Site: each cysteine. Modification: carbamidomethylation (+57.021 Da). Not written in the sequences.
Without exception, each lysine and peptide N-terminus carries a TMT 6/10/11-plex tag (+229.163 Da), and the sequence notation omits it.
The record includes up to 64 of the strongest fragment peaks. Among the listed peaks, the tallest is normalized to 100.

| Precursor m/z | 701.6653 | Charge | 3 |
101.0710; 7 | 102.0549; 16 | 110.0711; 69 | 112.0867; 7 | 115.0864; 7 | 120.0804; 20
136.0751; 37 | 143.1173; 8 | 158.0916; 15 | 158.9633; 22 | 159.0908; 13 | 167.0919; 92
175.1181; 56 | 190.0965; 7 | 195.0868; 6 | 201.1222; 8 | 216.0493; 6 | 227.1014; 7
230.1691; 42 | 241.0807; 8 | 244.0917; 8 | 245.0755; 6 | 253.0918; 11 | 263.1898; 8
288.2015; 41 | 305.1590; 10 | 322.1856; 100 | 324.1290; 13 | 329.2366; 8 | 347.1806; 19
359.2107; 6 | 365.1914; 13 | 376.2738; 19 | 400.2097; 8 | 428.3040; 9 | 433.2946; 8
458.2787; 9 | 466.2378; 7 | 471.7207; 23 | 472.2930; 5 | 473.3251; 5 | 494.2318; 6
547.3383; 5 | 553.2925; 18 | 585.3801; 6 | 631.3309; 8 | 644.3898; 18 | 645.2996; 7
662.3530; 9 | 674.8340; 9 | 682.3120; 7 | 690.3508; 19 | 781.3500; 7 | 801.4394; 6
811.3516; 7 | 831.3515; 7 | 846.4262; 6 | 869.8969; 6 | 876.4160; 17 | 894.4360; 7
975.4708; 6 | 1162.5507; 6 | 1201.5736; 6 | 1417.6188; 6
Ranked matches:
  HGEHHDWESLENDLR (confidence 99%)
PTMs: only the fixed ones; Chemical formula: C87[13C]4H132N27[15N]O30; Monoisotopic mass: 2101.9769 Da; Backbone bonds with an ion: 7 of 14; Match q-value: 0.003; Protein: Interferon-induced very large GTPase 1 (Gvin1, Q80SU7); Position in protein: 799-813; Species: Mus musculus; Measured neutral mass: 2101.974 Da; Residues whose order the peaks leave open: H1-E3, H5-D6, S9-D13
Peaks accounted for:
110.07 → Imm-H
175.12 → y1+
230.17 → intact tag
288.20 → y2+
471.72 → b6++
690.35 → b4+
553.29 → b3+
102.05 → Imm-E
158.09 → y1-NH3+
159.09 → Imm-W
324.13 → int. GEH
662.35 → a4+
112.09 → Imm-R-NH3
846.43 → y7+
975.47 → y8+

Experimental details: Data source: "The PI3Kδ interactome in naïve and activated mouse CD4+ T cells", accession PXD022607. The biological material was derived from Mus musculus. The enzyme used for digestion was trypsin. Mass spectrometer: Q Exactive Plus. Fragmentation method: HCD.